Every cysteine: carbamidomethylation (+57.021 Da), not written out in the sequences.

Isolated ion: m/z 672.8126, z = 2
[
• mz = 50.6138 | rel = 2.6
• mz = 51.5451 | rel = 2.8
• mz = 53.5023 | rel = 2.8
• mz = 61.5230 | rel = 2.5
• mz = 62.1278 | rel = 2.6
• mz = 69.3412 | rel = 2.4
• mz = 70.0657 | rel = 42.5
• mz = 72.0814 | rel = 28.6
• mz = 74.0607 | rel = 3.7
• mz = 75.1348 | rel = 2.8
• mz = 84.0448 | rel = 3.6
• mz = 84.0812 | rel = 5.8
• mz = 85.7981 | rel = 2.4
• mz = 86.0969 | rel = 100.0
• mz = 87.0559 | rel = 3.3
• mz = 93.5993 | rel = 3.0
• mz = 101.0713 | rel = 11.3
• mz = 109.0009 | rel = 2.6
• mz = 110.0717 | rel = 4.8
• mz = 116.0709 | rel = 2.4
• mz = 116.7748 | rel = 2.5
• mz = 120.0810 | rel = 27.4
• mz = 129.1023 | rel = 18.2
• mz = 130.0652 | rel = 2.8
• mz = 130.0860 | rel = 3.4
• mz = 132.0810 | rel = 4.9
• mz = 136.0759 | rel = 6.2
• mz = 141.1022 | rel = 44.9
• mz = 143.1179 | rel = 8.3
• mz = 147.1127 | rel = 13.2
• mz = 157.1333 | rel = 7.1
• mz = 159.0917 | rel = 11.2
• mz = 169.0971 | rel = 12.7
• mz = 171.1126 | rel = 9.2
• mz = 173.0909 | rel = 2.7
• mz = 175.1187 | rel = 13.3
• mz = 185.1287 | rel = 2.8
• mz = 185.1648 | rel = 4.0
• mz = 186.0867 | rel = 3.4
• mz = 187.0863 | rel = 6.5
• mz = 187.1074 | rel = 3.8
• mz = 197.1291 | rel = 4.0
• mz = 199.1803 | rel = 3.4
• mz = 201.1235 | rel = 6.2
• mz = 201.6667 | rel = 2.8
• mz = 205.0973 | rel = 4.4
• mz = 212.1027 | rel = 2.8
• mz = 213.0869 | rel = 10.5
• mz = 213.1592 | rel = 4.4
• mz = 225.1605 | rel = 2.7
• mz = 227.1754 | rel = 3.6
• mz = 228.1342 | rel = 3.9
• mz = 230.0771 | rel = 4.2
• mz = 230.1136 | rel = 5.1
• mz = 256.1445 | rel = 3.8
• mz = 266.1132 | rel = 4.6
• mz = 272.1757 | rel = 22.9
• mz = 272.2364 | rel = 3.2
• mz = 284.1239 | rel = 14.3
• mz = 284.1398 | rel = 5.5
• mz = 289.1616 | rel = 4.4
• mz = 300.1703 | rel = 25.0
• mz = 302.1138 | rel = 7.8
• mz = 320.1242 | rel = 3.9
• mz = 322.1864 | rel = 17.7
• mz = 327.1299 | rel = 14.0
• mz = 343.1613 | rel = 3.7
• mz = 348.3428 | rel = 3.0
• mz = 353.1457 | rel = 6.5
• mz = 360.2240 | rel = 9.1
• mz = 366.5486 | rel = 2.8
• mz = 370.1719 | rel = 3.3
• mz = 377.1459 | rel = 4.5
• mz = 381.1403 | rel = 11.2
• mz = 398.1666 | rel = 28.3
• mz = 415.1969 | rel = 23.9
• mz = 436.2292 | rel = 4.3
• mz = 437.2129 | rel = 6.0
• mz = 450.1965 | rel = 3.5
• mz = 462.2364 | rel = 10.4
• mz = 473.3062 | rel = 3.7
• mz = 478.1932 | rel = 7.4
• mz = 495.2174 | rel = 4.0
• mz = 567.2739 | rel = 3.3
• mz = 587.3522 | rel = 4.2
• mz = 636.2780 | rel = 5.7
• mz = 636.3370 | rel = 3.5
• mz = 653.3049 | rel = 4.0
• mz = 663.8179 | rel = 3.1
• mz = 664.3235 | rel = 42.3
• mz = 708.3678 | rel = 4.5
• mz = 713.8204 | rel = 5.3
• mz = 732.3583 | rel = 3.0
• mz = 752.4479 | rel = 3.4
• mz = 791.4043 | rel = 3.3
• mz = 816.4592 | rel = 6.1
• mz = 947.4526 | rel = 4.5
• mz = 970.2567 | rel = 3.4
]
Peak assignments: 175.1187 is y1 +R | 289.1616 is y2 +N | 436.2292 is y3 +F | 567.2739 is y4 +M | 664.3235 is y5 +P | 947.4526 is y7 +PW | 169.0971 is b2 +AP | 284.1239 is b3 +D | 398.1666 is b4 +N | 495.2174 is b5 +P | 266.1132 is b3-H2O | 381.1403 is b4-NH3 | 478.1932 is b5-NH3 | 141.1022 is a2 | 370.1719 is a4 | 327.1299 is internal PDN | 70.0657 is P immonium | 87.0559 is N immonium | 120.0810 is F immonium | 159.0917 is W immonium
Call: APDNPWPMFNR
Certainty: 0.99
Modified residues: none
Molecular formula: C61H85N17O16S
Calculated mass: 1343.6081 Da
Precursor mass error: +1.9 ppm
Share of listed intensity explained: 35%
Backbone bonds with an ion: 9 of 10
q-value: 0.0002
From protein: Glutamate synthase [NADH] (CNAG_04862, J9VXJ9)
Order taken from the database: A1-P2
Probable second peptide in the scan: IWDLTQNINVK/2 at m/z 672.37, with 147.1127 is y1 | 300.1703 is b2 | 360.2240 is y3 | 415.1969 is b3 | 473.3062 is y4 | 587.3522 is y5 | 816.4592 is y7

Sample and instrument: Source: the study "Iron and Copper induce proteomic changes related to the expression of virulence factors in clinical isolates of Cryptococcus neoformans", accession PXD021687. Sample organism: Cryptococcus neoformans VNI. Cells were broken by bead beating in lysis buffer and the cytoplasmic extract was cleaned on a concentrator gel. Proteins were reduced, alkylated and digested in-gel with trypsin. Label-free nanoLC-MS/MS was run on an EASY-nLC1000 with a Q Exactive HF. Proteolysis: trypsin. These spectra were measured on Q Exactive HF.